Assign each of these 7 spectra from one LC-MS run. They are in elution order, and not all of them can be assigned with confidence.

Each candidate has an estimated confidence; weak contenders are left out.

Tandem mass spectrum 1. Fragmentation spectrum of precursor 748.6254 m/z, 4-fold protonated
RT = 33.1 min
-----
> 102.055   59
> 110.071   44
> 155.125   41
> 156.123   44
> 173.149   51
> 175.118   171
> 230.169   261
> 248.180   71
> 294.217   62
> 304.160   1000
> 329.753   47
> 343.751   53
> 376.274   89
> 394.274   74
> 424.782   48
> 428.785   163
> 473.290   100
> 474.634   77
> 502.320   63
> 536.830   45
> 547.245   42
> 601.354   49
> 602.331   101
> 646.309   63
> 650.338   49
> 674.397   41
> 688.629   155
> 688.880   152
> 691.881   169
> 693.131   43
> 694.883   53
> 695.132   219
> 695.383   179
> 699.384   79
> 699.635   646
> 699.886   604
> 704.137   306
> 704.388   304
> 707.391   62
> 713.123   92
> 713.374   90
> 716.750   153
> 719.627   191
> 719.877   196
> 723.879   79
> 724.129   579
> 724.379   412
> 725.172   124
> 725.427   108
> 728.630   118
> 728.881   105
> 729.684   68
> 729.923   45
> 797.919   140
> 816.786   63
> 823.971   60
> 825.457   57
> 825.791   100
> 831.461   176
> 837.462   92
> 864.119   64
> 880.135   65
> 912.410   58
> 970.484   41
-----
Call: (tmt)-K(tmt)VTS(ph)FS(ph)EPDK(tmt)IHEVGADER
Estimated confidence: 0.95
Competing matches: nothing close
Peaks accounted for:
-----
> 102.055   59 immonium E
> 110.071   44 immonium H
> 155.125   41 unknown
> 156.123   44 unknown
> 173.149   51 unknown
> 175.118   171 y1
> 230.169   261 whole tag
> 248.180   71 unknown
> 294.217   62 b1^2
> 304.160   1000 y2
> 329.753   47 unknown
> 343.751   53 b2^2
> 376.274   89 unknown
> 394.274   74 b3^2
> 424.782   48 unknown
> 428.785   163 b4-H3PO4^2
> 473.290   100 unknown
> 474.634   77 unknown
> 502.320   63 b5-H3PO4^2
> 536.830   45 unknown
> 547.245   42 y5
> 601.354   49 unknown
> 602.331   101 unknown
> 646.309   63 y6
> 650.338   49 b7-H3PO4^2
> 674.397   41 unknown
> 688.629   155 unknown
> 688.880   152 unknown
> 691.881   169 y10^2
> 693.131   43 unknown
> 694.883   53 unknown
> 695.132   219 unknown
> 695.383   179 unknown
> 699.384   79 int. EPDK(tmt)
> 699.635   646 unknown
> 699.886   604 unknown
> 704.137   306 unknown
> 704.388   304 unknown
> 707.391   62 unknown
> 713.123   92 unknown
> 713.374   90 unknown
> 716.750   153 unknown
> 719.627   191 unknown
> 719.877   196 unknown
> 723.879   79 unknown
> 724.129   579 prec-H3PO4^4
> 724.379   412 prec-H3PO4^4 M+1
> 725.172   124 unknown
> 725.427   108 unknown
> 728.630   118 unknown
> 728.881   105 unknown
> 729.684   68 unknown
> 729.923   45 unknown
> 797.919   140 y12^2
> 816.786   63 unknown
> 823.971   60 unknown
> 825.457   57 unknown
> 825.791   100 unknown
> 831.461   176 unknown
> 837.462   92 unknown
> 864.119   64 unknown
> 880.135   65 unknown
> 912.410   58 y8
> 970.484   41 y15-H3PO4^2
-----

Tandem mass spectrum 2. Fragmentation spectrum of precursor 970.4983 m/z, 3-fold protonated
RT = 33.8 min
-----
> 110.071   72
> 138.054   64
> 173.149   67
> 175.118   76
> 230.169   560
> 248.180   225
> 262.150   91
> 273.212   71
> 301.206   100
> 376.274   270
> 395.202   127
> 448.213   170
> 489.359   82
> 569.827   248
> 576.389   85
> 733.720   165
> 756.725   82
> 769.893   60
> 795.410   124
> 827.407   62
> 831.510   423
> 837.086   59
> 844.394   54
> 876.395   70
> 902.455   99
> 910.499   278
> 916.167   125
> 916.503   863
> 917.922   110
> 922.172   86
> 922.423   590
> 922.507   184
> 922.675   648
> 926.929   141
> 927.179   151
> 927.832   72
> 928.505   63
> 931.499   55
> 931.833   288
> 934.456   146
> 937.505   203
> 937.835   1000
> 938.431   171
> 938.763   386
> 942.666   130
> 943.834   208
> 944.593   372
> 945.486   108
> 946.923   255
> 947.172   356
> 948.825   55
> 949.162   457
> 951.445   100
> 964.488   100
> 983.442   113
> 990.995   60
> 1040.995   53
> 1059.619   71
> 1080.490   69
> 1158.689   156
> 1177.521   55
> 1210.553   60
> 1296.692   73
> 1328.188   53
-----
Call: (tmt)-ASS(ph)SASGTM(ox)K(tmt)SSDVDLPSASLK(tmt)
Estimated confidence: 0.35
Competing matches: (tmt)-ASSS(ph)ASGTM(ox)K(tmt)SSDVDLPSASLK(tmt) 0.25; (tmt)-AS(ph)SSASGTM(ox)K(tmt)SSDVDLPSASLK(tmt) 0.15; (tmt)-ASSSAS(ph)GTM(ox)K(tmt)SSDVDLPSASLK(tmt) 0.15
Peaks accounted for (best match):
-----
> 110.071   72 unknown
> 138.054   64 unknown
> 173.149   67 unknown
> 175.118   76 unknown
> 230.169   560 whole tag
> 248.180   225 unknown
> 262.150   91 unknown
> 273.212   71 a1
> 301.206   100 b1
> 376.274   270 y1
> 395.202   127 unknown
> 448.213   170 unknown
> 489.359   82 y2
> 569.827   248 unknown
> 576.389   85 y3
> 733.720   165 unknown
> 756.725   82 unknown
> 769.893   60 b12-H3PO4^2
> 795.410   124 unknown
> 827.407   62 b13-H3PO4^2
> 831.510   423 y6
> 837.086   59 unknown
> 844.394   54 unknown
> 876.395   70 b13^2
> 902.455   99 unknown
> 910.499   278 unknown
> 916.167   125 unknown
> 916.503   863 unknown
> 917.922   110 unknown
> 922.172   86 unknown
> 922.423   590 unknown
> 922.507   184 unknown
> 922.675   648 unknown
> 926.929   141 unknown
> 927.179   151 unknown
> 927.832   72 unknown
> 928.505   63 unknown
> 931.499   55 unknown
> 931.833   288 unknown
> 934.456   146 b15-H3PO4^2
> 937.505   203 unknown
> 937.835   1000 prec-H3PO4^3
> 938.431   171 unknown
> 938.763   386 unknown
> 942.666   130 unknown
> 943.834   208 unknown
> 944.593   372 y7
> 945.486   108 unknown
> 946.923   255 unknown
> 947.172   356 unknown
> 948.825   55 unknown
> 949.162   457 prec-CH4SO^3
> 951.445   100 unknown
> 964.488   100 prec-H2O^3
> 983.442   113 b15^2
> 990.995   60 b16-H3PO4^2
> 1040.995   53 unknown
> 1059.619   71 y8
> 1080.490   69 unknown
> 1158.689   156 y9
> 1177.521   55 unknown
> 1210.553   60 unknown
> 1296.692   73 unknown
> 1328.188   53 unknown
-----

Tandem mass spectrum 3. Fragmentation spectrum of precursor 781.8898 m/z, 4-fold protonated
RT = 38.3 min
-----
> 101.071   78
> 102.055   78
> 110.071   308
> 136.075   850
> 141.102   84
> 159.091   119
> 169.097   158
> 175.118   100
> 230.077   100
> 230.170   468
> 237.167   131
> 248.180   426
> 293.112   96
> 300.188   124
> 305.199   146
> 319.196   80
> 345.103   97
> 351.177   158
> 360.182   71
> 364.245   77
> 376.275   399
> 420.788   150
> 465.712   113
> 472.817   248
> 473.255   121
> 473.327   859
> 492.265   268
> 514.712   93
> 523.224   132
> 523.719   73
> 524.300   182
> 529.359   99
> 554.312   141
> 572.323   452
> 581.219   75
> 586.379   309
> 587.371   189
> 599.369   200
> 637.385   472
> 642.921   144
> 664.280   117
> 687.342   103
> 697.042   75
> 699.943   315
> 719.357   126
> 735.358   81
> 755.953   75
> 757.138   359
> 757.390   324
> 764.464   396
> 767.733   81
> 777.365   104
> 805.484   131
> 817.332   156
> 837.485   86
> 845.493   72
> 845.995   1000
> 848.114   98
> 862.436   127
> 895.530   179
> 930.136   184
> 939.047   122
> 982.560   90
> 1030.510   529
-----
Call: (tmt)-SSS(ph)VM(ox)NDDSSVYENLNIK(tmt)NPK(tmt)
Estimated confidence: 0.50
Competing matches: (tmt)-SS(ph)SVM(ox)NDDSSVYENLNIK(tmt)NPK(tmt) 0.40; (tmt)-S(ph)SSVM(ox)NDDSSVYENLNIK(tmt)NPK(tmt) 0.05
Peaks accounted for (best match):
-----
> 101.071   78 unknown
> 102.055   78 immonium E
> 110.071   308 unknown
> 136.075   850 immonium Y
> 141.102   84 unknown
> 159.091   119 unknown
> 169.097   158 unknown
> 175.118   100 unknown
> 230.077   100 int. ND
> 230.170   468 whole tag
> 237.167   131 y2^2
> 248.180   426 unknown
> 293.112   96 int. YE
> 300.188   124 unknown
> 305.199   146 unknown
> 319.196   80 unknown
> 345.103   97 int. NDD
> 351.177   158 unknown
> 360.182   71 unknown
> 364.245   77 unknown
> 376.275   399 y1
> 420.788   150 unknown
> 465.712   113 unknown
> 472.817   248 y4^2
> 473.255   121 b3-H3PO4
> 473.327   859 y2
> 492.265   268 unknown
> 514.712   93 unknown
> 523.224   132 unknown
> 523.719   73 unknown
> 524.300   182 unknown
> 529.359   99 y5^2
> 554.312   141 unknown
> 572.323   452 b4-H3PO4
> 581.219   75 unknown
> 586.379   309 y6^2
> 587.371   189 y3
> 599.369   200 unknown
> 637.385   472 unknown
> 642.921   144 y7^2
> 664.280   117 unknown
> 687.342   103 unknown
> 697.042   75 unknown
> 699.943   315 y8^2
> 719.357   126 b5-H3PO4
> 735.358   81 unknown
> 755.953   75 y9-NH3^2
> 757.138   359 unknown
> 757.390   324 prec-H3PO4^4
> 764.464   396 y9^2
> 767.733   81 unknown
> 777.365   104 unknown
> 805.484   131 unknown
> 817.332   156 b5
> 837.485   86 y10-NH3^2
> 845.493   72 unknown
> 845.995   1000 y10^2
> 848.114   98 unknown
> 862.436   127 unknown
> 895.530   179 y11^2
> 930.136   184 unknown
> 939.047   122 y12^2
> 982.560   90 y13^2
> 1030.510   529 unknown
-----

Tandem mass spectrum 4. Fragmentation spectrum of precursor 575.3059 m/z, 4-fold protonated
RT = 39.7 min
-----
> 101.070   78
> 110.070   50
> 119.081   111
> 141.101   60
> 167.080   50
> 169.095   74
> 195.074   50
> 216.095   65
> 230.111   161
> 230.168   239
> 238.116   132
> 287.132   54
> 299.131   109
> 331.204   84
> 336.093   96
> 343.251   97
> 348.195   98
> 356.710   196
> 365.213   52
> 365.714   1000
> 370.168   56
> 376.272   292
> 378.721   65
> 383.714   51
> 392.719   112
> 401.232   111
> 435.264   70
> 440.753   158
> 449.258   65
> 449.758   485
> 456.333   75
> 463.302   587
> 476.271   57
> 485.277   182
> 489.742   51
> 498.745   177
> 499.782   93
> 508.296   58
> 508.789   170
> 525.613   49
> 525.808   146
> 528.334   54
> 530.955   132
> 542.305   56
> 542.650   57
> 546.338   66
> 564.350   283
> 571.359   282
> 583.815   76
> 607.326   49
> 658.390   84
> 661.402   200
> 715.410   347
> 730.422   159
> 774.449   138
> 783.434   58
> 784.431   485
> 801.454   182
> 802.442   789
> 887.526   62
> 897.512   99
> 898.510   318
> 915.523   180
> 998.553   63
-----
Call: (tmt)-ILDSGSLTQSAPAS(ph)PTSK(tmt)
Estimated confidence: 0.99
Competing matches: nothing close
Peaks accounted for:
-----
> 101.070   78 immonium Q
> 110.070   50 unknown
> 119.081   111 unknown
> 141.101   60 int. AP-CO
> 167.080   50 unknown
> 169.095   74 int. AP
> 195.074   50 unknown
> 216.095   65 int. QS
> 230.111   161 int. TQ
> 230.168   239 whole tag
> 238.116   132 unknown
> 287.132   54 int. QSA
> 299.131   109 unknown
> 331.204   84 y4^2
> 336.093   96 int. PAS(ph)
> 343.251   97 b1
> 348.195   98 unknown
> 356.710   196 unknown
> 365.213   52 unknown
> 365.714   1000 y5-H3PO4^2
> 370.168   56 unknown
> 376.272   292 y1
> 378.721   65 unknown
> 383.714   51 unknown
> 392.719   112 unknown
> 401.232   111 y6-H3PO4^2
> 435.264   70 unknown
> 440.753   158 unknown
> 449.258   65 unknown
> 449.758   485 y7-H3PO4^2
> 456.333   75 b2
> 463.302   587 y2
> 476.271   57 unknown
> 485.277   182 y8-H3PO4^2
> 489.742   51 y7-H2O^2
> 498.745   177 y7^2
> 499.782   93 unknown
> 508.296   58 unknown
> 508.789   170 unknown
> 525.613   49 unknown
> 525.808   146 unknown
> 528.334   54 unknown
> 530.955   132 unknown
> 542.305   56 unknown
> 542.650   57 unknown
> 546.338   66 y3-H2O
> 564.350   283 y3
> 571.359   282 b3
> 583.815   76 unknown
> 607.326   49 unknown
> 658.390   84 b4
> 661.402   200 y4
> 715.410   347 b5
> 730.422   159 y5-H3PO4
> 774.449   138 a6
> 783.434   58 unknown
> 784.431   485 b6-H2O
> 801.454   182 y6-H3PO4
> 802.442   789 b6
> 887.526   62 a7
> 897.512   99 b7-H2O
> 898.510   318 y7-H3PO4
> 915.523   180 b7
> 998.553   63 b8-H2O
-----

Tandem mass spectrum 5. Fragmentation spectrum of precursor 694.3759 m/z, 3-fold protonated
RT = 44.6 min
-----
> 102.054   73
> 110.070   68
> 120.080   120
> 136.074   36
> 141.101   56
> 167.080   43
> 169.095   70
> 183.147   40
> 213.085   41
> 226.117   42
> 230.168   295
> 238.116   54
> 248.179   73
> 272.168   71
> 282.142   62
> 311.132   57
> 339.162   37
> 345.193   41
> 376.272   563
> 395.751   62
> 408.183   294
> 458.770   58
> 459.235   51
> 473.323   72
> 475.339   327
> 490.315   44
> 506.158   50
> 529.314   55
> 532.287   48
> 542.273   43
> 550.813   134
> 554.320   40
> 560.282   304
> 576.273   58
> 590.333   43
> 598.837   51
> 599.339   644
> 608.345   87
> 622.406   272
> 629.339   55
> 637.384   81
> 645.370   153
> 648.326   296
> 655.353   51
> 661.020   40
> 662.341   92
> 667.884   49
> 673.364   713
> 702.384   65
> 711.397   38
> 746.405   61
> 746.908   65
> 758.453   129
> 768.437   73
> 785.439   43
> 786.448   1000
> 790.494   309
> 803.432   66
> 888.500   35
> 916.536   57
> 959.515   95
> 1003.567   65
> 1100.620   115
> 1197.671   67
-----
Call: (tmt)-DNTLLPPSGS(ph)PAFVK(tmt)
Estimated confidence: 0.95
Competing matches: nothing close
Peaks accounted for:
-----
> 102.054   73 unknown
> 110.070   68 unknown
> 120.080   120 immonium F
> 136.074   36 unknown
> 141.101   56 int. PA-CO
> 167.080   43 unknown
> 169.095   70 int. PA
> 183.147   40 unknown
> 213.085   41 unknown
> 226.117   42 unknown
> 230.168   295 whole tag
> 238.116   54 unknown
> 248.179   73 unknown
> 272.168   71 unknown
> 282.142   62 int. PPS
> 311.132   57 unknown
> 339.162   37 int. PPSG
> 345.193   41 b1
> 376.272   563 y1
> 395.751   62 y5^2
> 408.183   294 unknown
> 458.770   58 y7-H3PO4^2
> 459.235   51 b2
> 473.323   72 unknown
> 475.339   327 y2
> 490.315   44 unknown
> 506.158   50 int. PPSGS(ph)
> 529.314   55 unknown
> 532.287   48 a3
> 542.273   43 b3-H2O
> 550.813   134 y9-H3PO4^2
> 554.320   40 unknown
> 560.282   304 b3
> 576.273   58 unknown
> 590.333   43 unknown
> 598.837   51 unknown
> 599.339   644 y10-H3PO4^2
> 608.345   87 unknown
> 622.406   272 y3
> 629.339   55 unknown
> 637.384   81 unknown
> 645.370   153 a4
> 648.326   296 y10^2
> 655.353   51 b4-H2O
> 661.020   40 unknown
> 662.341   92 unknown
> 667.884   49 unknown
> 673.364   713 b4
> 702.384   65 unknown
> 711.397   38 unknown
> 746.405   61 unknown
> 746.908   65 unknown
> 758.453   129 a5
> 768.437   73 b5-H2O
> 785.439   43 unknown
> 786.448   1000 b5
> 790.494   309 y5
> 803.432   66 unknown
> 888.500   35 unknown
> 916.536   57 y7-H3PO4
> 959.515   95 unknown
> 1003.567   65 y8-H3PO4
> 1100.620   115 y9-H3PO4
> 1197.671   67 y10-H3PO4
-----

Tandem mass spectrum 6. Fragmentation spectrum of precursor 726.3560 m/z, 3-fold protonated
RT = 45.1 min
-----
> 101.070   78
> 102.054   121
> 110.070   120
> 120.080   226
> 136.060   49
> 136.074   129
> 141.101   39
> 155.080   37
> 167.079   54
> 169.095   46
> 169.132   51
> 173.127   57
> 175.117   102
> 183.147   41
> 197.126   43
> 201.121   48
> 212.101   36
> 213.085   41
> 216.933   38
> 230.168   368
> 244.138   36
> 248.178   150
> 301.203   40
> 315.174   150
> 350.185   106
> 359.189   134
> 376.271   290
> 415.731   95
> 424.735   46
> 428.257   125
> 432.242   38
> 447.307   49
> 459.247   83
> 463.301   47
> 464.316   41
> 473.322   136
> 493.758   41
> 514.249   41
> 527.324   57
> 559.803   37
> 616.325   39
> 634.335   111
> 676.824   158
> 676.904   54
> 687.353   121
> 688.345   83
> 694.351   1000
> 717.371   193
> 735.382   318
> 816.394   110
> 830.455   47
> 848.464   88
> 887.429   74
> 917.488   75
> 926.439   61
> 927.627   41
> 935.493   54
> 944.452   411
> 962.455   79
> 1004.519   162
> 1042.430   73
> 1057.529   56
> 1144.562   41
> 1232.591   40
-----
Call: (tmt)-AMTTTLSSLGAEC(cam)VIAS(ph)R
Estimated confidence: 0.99
Competing matches: nothing close
Peaks accounted for:
-----
> 101.070   78 unknown
> 102.054   121 immonium E
> 110.070   120 unknown
> 120.080   226 unknown
> 136.060   49 unknown
> 136.074   129 unknown
> 141.101   39 unknown
> 155.080   37 unknown
> 167.079   54 unknown
> 169.095   46 unknown
> 169.132   51 unknown
> 173.127   57 unknown
> 175.117   102 y1
> 183.147   41 unknown
> 197.126   43 unknown
> 201.121   48 unknown
> 212.101   36 unknown
> 213.085   41 unknown
> 216.933   38 unknown
> 230.168   368 whole tag
> 244.138   36 y2-H3PO4
> 248.178   150 unknown
> 301.203   40 b1
> 315.174   150 y3-H3PO4
> 350.185   106 unknown
> 359.189   134 unknown
> 376.271   290 unknown
> 415.731   95 unknown
> 424.735   46 unknown
> 428.257   125 y4-H3PO4
> 432.242   38 b2
> 447.307   49 unknown
> 459.247   83 unknown
> 463.301   47 unknown
> 464.316   41 unknown
> 473.322   136 unknown
> 493.758   41 unknown
> 514.249   41 unknown
> 527.324   57 y5-H3PO4
> 559.803   37 unknown
> 616.325   39 b4-H2O
> 634.335   111 b4
> 676.824   158 unknown
> 676.904   54 unknown
> 687.353   121 y6-H3PO4
> 688.345   83 unknown
> 694.351   1000 unknown
> 717.371   193 b5-H2O
> 735.382   318 b5
> 816.394   110 y7-H3PO4
> 830.455   47 b6-H2O
> 848.464   88 b6
> 887.429   74 y8-H3PO4
> 917.488   75 b7-H2O
> 926.439   61 unknown
> 927.627   41 unknown
> 935.493   54 b7
> 944.452   411 y9-H3PO4
> 962.455   79 unknown
> 1004.519   162 b8-H2O
> 1042.430   73 y9
> 1057.529   56 y10-H3PO4
> 1144.562   41 y11-H3PO4
> 1232.591   40 unknown
-----

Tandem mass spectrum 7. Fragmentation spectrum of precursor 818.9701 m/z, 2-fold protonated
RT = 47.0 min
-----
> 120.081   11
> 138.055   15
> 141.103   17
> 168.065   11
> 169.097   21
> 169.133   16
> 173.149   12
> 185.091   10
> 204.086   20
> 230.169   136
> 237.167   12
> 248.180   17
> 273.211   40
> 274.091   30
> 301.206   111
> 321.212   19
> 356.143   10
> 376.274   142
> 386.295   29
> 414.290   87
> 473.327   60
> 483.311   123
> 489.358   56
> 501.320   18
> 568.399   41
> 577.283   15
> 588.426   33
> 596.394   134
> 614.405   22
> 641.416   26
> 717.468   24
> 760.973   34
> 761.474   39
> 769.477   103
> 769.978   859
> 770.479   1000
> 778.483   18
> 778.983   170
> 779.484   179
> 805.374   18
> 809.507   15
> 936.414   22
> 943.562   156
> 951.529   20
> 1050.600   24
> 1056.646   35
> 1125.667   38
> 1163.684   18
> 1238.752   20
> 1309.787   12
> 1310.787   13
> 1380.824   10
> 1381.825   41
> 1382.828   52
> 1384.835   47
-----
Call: (tmt)-AIS(ph)LPEEVIK(tmt)
Estimated confidence: 0.99
Competing matches: nothing close
Peaks accounted for:
-----
> 120.081   11 unknown
> 138.055   15 unknown
> 141.103   17 unknown
> 168.065   11 unknown
> 169.097   21 unknown
> 169.133   16 unknown
> 173.149   12 unknown
> 185.091   10 unknown
> 204.086   20 unknown
> 230.169   136 whole tag
> 237.167   12 unknown
> 248.180   17 unknown
> 273.211   40 a1
> 274.091   30 unknown
> 301.206   111 b1
> 321.212   19 unknown
> 356.143   10 int. PEE
> 376.274   142 y1
> 386.295   29 a2
> 414.290   87 b2
> 473.327   60 unknown
> 483.311   123 b3-H3PO4
> 489.358   56 y2
> 501.320   18 unknown
> 568.399   41 unknown
> 577.283   15 unknown
> 588.426   33 y3
> 596.394   134 b4-H3PO4
> 614.405   22 unknown
> 641.416   26 unknown
> 717.468   24 y4
> 760.973   34 unknown
> 761.474   39 unknown
> 769.477   103 unknown
> 769.978   859 prec-H3PO4^2
> 770.479   1000 prec-H3PO4^2 M+1
> 778.483   18 unknown
> 778.983   170 unknown
> 779.484   179 unknown
> 805.374   18 unknown
> 809.507   15 unknown
> 936.414   22 unknown
> 943.562   156 y6
> 951.529   20 b7-H3PO4
> 1050.600   24 b8-H3PO4
> 1056.646   35 y7
> 1125.667   38 y8-H3PO4
> 1163.684   18 b9-H3PO4
> 1238.752   20 y9-H3PO4
> 1309.787   12 unknown
> 1310.787   13 unknown
> 1380.824   10 unknown
> 1381.825   41 unknown
> 1382.828   52 unknown
> 1384.835   47 unknown
-----

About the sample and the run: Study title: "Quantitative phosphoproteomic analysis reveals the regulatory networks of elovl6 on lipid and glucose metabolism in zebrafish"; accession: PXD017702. The sample material stems from Danio rerio. Recorded for this sample: material: liver; extract: IMAC phosphopeptide enrichment; tmt mix: wild type and elovl6 knockout livers. enzyme=trypsin. Acquired on Q Exactive Plus with HCD.